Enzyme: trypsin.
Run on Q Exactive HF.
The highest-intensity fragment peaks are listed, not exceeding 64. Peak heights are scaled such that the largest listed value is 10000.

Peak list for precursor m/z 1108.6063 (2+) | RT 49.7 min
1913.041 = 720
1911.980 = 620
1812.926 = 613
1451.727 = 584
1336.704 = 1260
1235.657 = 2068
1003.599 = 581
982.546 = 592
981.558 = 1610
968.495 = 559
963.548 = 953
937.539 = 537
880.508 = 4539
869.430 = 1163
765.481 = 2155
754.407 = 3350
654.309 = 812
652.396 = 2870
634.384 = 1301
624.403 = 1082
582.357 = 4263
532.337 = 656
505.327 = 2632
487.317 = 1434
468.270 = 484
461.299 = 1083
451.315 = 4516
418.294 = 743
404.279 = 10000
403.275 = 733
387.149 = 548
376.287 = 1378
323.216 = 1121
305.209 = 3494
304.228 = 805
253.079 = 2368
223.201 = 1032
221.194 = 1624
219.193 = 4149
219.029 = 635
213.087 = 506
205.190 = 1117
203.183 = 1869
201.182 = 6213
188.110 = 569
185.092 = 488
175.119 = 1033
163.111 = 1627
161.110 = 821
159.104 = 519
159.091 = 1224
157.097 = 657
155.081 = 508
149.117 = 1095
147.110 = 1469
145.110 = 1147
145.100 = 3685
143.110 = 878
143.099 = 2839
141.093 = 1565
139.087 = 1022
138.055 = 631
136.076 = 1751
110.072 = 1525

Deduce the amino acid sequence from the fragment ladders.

Precursor at m/z 1108.6063 and 2+, hence neutral mass 2215.198 Da.

y-ion series, C-terminus onward, starting at 19.018 (water plus a proton):
y1 451.315: +432.297 = K(+304.21)
y2 582.357: +131.042 = M
y4 754.407: +172.050 = a gap (could be D + G, in either order)
y5 869.430: +115.023 = D
y6 968.495: +99.065 = V
y(n) 1235.657: +267.162 = residues left unassigned
y(n) 1336.704: +101.047 = T
y(n) 1451.727: +115.023 = D
y(n) 1812.926: +361.199 = residues left unassigned
Gap from the last y ion to MH+: 403.28 = V with the terminal +304.21

With a proton (1.007) as the starting point, the b ladder from the N-terminus reads:
b1 404.279: +403.272 = V with the terminal +304.21
b2 505.327: +101.048 = T
b3 652.396: +147.069 = F
b4 765.481: +113.085 = L/I
b5 880.508: +115.027 = D
b6 981.558: +101.050 = T

That gives [iTRAQ8plex]-VTFLDT[267.162]VD[172.050]MK[iTRAQ8plex]; these steps do not settle the rest. L = Leu or Ile.

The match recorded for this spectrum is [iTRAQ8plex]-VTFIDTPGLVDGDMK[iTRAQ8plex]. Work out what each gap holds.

PGL weighs 267.158, for the gap of 267.162.
GD weighs 172.048, for the gap of 172.050.
Its calculated mass is 2215.202 Da, and the precursor gives 2215.198.

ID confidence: very strong
Ions assigned:
int(PG) 155.081
tag ion 305.209
a1+ 376.287
int(VDGD) 387.149
b1+ 404.279
y1+ 451.315
b2-H2O+ 487.317
b2+ 505.327
y2+ 582.357
a3+ 624.403
b3-H2O+ 634.384
b3+ 652.396
y4+ 754.407
b4+ 765.481
y5+ 869.430
b5+ 880.508
b6-H2O+ 963.548
y6+ 968.495
b6+ 981.558
y9+ 1235.657
y10+ 1336.704
y11+ 1451.727
y14+ 1812.926